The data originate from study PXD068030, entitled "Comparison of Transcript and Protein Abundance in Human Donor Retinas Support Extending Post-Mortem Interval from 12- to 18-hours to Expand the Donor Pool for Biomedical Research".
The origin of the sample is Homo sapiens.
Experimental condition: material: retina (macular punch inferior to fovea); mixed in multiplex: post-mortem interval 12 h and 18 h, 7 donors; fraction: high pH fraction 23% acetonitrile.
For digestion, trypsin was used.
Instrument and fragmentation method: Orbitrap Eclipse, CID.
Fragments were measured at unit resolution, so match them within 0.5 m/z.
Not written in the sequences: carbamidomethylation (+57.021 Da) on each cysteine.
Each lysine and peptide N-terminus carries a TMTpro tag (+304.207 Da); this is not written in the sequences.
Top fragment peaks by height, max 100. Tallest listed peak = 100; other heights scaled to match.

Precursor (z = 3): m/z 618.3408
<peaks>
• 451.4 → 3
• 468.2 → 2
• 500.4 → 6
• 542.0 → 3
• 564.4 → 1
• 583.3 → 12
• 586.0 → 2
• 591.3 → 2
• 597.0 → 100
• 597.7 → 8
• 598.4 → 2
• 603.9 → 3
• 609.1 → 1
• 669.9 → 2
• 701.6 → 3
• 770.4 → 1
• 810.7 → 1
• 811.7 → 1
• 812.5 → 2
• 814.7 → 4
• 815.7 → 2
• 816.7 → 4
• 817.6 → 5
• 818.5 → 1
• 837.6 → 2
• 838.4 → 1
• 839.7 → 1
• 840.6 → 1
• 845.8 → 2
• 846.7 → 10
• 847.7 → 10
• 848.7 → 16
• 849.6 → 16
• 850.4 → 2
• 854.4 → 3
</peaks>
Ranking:
- M(+15.99)KDQCDK	probable, 90%
Monoisotopic mass: 1852.0004 Da; Share of listed intensity explained: 5%; Protein: Clusterin (CLU, P10909); Location: 298-304; Order not shown by the fragments: M1-D3, Q4-D6
Ion assignments:
451.4 → y_1
854.4 → y_4
500.4 → b_3++